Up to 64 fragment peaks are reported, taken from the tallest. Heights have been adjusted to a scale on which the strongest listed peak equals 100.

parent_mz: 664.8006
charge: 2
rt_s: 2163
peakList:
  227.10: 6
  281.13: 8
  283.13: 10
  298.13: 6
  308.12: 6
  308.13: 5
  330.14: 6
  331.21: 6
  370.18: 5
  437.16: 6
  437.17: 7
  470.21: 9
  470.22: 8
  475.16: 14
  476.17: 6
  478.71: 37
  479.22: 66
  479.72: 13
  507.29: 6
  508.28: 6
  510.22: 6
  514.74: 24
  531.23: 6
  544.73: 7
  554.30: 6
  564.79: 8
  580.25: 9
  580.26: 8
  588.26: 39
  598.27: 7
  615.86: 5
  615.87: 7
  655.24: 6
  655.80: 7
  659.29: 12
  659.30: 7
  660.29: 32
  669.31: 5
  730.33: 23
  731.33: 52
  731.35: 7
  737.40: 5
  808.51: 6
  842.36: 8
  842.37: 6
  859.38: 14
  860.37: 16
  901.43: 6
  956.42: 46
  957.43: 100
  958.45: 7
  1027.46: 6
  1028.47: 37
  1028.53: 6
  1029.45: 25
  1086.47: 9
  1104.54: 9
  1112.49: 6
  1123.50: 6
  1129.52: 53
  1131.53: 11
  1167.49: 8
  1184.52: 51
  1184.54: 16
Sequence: SSEASPTAQRS[+79.9663]K 70%; or another sequence or form 30%
Peak annotations: y3 at 470.21, y4-H2O at 580.26, y4 at 598.27, precursor-H2O 2+ at 655.80, b7 at 660.29, y5 at 669.31, b8 at 731.33, b9-NH3 at 842.36, b9 at 859.38

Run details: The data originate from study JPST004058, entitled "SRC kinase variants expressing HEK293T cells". Species: Homo sapiens. Conditions of this sample: strain: HEK293T; material: cell lysate; extract: TiO2 phosphopeptide enrichment. Proteins were cut into peptides with trypsin.